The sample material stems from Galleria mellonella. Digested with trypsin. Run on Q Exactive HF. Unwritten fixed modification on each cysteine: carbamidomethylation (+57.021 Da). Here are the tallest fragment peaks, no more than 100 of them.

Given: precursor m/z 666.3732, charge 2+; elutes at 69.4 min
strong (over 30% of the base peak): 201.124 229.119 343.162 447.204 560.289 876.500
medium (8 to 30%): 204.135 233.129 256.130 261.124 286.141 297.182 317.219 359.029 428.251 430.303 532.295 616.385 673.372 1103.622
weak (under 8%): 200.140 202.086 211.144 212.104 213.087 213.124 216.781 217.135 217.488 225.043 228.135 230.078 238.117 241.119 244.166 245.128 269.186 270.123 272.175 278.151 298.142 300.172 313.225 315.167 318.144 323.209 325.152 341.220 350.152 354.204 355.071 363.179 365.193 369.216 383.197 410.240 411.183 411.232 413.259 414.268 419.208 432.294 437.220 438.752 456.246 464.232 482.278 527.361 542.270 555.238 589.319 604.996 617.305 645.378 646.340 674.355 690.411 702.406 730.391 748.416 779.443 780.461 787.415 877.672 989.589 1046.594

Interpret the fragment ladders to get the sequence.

The neutral mass of the precursor (m/z 666.3732, 2+) is 1330.732 Da.

y series (read from the C-terminus; start 19.018, water plus a proton):
y2 204.135: +185.117 = possibly G + K
y3 317.219: +113.084 = L/I
y4 430.303: +113.084 = L/I
y5 616.385: +186.082 = W
y6 779.443: +163.058 = Y
y7 876.500: +97.057 = P
y8 989.589: +113.089 = L/I
y9 1046.594: +57.005 = G
y10 1103.622: +57.028 = G
Spacing between the final y ion and MH+: 228.12 = possibly D + L/I, or E + V

b series from the N-terminal end, starting value H+ (1.007):
b2 229.119: +228.112 = possibly D + L/I, or E + V, or M + P
b3 286.141: +57.022 = G
b4 343.162: +57.021 = G
b5 456.246: +113.084 = L/I

What the steps support is <gap 228.112>GGLPYWLL<gap 185.117>; they leave the rest open. Any L could be I.

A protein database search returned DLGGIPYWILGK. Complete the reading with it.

The gap of 228.112 is DL, calculated 228.111.
The gap of 185.117 is GK, calculated 185.116.
Whole peptide: calculated 1330.729 Da, measured 1330.732.

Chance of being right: 0.99
Matched peaks:
201.124  a2
204.135  y2
211.144  int IP
228.135  int LGG
229.119  b2
233.129  int PY-CO
261.124  int PY
272.175  int WI-CO
286.141  b3
300.172  int WI
315.167  a4
317.219  y3
325.152  b4-H2O
341.220  int LGGI
343.162  b4
350.152  int YW
413.259  int WIL
428.251  a5
430.303  y4
438.752  y7(2+)
447.204  int PYW
456.246  b5
560.289  int IPYW
616.385  y5
673.372  int PYWIL
730.391  int PYWILG
779.443  y6
876.500  y7
989.589  y8
1046.594  y9
1103.622  y10